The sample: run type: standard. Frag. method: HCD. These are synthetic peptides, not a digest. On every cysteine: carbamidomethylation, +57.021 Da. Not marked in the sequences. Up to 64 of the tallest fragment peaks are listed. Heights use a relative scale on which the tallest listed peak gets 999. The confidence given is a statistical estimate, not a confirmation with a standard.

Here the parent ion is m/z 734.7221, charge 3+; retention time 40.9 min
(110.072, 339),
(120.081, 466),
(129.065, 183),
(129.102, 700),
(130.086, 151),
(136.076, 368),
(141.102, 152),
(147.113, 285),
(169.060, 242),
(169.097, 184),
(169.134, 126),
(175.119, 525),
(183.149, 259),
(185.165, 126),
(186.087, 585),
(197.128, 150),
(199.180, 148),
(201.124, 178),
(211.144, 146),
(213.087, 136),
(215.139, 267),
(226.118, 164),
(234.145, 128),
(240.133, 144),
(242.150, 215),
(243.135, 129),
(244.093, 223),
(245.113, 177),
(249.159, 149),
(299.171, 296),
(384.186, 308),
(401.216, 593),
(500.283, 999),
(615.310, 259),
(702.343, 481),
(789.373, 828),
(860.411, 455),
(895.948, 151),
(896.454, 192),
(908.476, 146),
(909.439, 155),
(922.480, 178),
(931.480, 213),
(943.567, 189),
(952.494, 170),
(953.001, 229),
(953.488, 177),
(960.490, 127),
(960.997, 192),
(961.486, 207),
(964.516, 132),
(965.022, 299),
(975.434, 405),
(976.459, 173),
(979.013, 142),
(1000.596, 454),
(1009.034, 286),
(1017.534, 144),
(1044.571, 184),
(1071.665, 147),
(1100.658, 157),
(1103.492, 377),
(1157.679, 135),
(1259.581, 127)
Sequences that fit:
  GQLLVRYLGVGADASSDVPER (firm)
Calculated mass: 2201.1440 Da
Bond coverage: 14 of 20
Fragment assignments: 129.065 [int GA], 136.076 [imm. Y], 169.060 [b2-NH3], 169.134 [int VP-CO], 175.119 [y1], 186.087 [b2], 197.128 [int VP], 242.150 [int QL], 244.093 [int GAD], 299.171 [b3], 384.186 [y3-NH3], 401.216 [y3], 500.283 [y4], 615.310 [y5], 702.343 [y6], 789.373 [y7], 860.411 [y8], 895.948 [y17++], 896.454 [y17++ M+1], 943.567 [b8], 952.494 [y18++], 953.001 [y18++ M+1], 975.434 [y9], 1000.596 [b9], 1009.034 [y19++], 1103.492 [y11], 1259.581 [y13]